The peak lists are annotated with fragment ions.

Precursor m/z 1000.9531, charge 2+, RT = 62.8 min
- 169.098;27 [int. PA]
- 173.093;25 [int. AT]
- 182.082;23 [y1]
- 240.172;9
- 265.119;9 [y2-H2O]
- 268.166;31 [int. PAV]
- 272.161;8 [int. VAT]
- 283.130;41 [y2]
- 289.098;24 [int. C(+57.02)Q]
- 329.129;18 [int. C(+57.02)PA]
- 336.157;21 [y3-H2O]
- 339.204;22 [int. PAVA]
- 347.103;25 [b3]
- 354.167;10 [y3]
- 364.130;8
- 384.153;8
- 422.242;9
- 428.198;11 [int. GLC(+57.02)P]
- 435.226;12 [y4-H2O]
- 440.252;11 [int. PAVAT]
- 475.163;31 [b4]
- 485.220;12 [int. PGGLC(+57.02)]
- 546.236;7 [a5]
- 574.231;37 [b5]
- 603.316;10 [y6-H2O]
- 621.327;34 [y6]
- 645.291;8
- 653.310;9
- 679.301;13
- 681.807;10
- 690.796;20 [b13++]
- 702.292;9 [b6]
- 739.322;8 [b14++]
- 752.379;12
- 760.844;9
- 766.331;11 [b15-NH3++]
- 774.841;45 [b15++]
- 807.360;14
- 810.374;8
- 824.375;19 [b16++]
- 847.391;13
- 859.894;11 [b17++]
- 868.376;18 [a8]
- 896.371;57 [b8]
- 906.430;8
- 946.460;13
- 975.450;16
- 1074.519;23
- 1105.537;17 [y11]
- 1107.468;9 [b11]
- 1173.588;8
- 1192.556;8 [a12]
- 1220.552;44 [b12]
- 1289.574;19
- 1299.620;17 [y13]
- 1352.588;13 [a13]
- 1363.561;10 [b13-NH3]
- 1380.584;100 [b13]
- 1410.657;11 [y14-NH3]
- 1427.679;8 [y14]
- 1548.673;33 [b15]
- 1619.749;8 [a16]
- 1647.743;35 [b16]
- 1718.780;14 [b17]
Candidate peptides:
- DAC(+57.02)QVQGHPGGLC(+57.02)PAVATY (99%)
PTMs: carbamidomethylation on C3 and carbamidomethylation on C13
Explained intensity: 82%
Bond coverage: 13 of 18
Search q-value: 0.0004
Source protein: IgGFc-binding protein (FCGBP, Q9Y6R7)
Measured neutral mass: 1999.892 Da
Residues the ladder does not order: D1-C3, G7-H8, P9-G11

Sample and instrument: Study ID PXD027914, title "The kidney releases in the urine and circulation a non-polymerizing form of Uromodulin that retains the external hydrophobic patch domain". The origin of the sample is Homo sapiens. Experimental condition: method: Orbitrap Fusion Lumos, chymotrypsin digest, EThcD. Proteolysis was carried out with chymotrypsin. Fragmented by HCD.